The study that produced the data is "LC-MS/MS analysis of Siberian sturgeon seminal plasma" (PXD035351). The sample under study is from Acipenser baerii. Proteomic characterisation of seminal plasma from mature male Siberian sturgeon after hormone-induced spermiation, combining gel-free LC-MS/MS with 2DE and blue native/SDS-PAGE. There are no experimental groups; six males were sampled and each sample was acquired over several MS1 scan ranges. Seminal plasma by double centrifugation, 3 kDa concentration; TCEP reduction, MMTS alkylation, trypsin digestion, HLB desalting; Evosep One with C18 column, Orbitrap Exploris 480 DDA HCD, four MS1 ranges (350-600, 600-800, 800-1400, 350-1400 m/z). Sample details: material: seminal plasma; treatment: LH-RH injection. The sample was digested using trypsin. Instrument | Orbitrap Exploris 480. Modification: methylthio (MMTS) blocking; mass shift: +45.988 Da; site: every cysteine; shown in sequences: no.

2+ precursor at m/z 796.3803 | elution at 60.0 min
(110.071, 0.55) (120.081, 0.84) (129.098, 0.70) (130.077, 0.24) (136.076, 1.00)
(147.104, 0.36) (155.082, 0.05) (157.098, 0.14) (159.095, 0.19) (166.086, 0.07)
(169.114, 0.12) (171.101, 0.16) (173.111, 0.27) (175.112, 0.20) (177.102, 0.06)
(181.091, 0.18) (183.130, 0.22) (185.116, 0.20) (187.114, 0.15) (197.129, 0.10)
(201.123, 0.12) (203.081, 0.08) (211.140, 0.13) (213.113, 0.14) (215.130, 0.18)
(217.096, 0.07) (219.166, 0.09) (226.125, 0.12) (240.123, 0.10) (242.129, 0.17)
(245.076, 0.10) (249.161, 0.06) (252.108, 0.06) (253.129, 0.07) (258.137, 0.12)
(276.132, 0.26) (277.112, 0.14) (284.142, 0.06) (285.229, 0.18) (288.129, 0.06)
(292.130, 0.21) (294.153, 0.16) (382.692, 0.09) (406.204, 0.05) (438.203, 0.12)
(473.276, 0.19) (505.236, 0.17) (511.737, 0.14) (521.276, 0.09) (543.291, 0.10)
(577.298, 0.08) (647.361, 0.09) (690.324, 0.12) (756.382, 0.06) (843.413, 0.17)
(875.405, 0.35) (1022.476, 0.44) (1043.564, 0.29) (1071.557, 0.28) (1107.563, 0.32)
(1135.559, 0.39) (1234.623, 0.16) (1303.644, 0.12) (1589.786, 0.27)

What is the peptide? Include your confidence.
* DRVTAM[Oxidation]GQFIYQF 99%

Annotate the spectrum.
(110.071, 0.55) [?] (120.081, 0.84) [immonium F] (129.098, 0.70) [?] (130.077, 0.24) [?] (136.076, 1.00) [immonium Y]
(147.104, 0.36) [?] (155.082, 0.05) [?] (157.098, 0.14) [?] (159.095, 0.19) [?] (166.086, 0.07) [y1]
(169.114, 0.12) [?] (171.101, 0.16) [?] (173.111, 0.27) [?] (175.112, 0.20) [?] (177.102, 0.06) [?]
(181.091, 0.18) [?] (183.130, 0.22) [?] (185.116, 0.20) [?] (187.114, 0.15) [?] (197.129, 0.10) [?]
(201.123, 0.12) [?] (203.081, 0.08) [?] (211.140, 0.13) [?] (213.113, 0.14) [?] (215.130, 0.18) [?]
(217.096, 0.07) [?] (219.166, 0.09) [?] (226.125, 0.12) [?] (240.123, 0.10) [?] (242.129, 0.17) [?]
(245.076, 0.10) [?] (249.161, 0.06) [?] (252.108, 0.06) [?] (253.129, 0.07) [?] (258.137, 0.12) [?]
(276.132, 0.26) [y2-H2O] (277.112, 0.14) [?] (284.142, 0.06) [?] (285.229, 0.18) [?] (288.129, 0.06) [?]
(292.130, 0.21) [?] (294.153, 0.16) [?] (382.692, 0.09) [?] (406.204, 0.05) [?] (438.203, 0.12) [b8(2+)]
(473.276, 0.19) [?] (505.236, 0.17) [?] (511.737, 0.14) [b9(2+)] (521.276, 0.09) [?] (543.291, 0.10) [b5]
(577.298, 0.08) [?] (647.361, 0.09) [?] (690.324, 0.12) [b6] (756.382, 0.06) [?] (843.413, 0.17) [?]
(875.405, 0.35) [b8] (1022.476, 0.44) [b9] (1043.564, 0.29) [?] (1071.557, 0.28) [b10-CH4SO] (1107.563, 0.32) [a10]
(1135.559, 0.39) [b10] (1234.623, 0.16) [b11-CH4SO] (1303.644, 0.12) [?] (1589.786, 0.27) [?]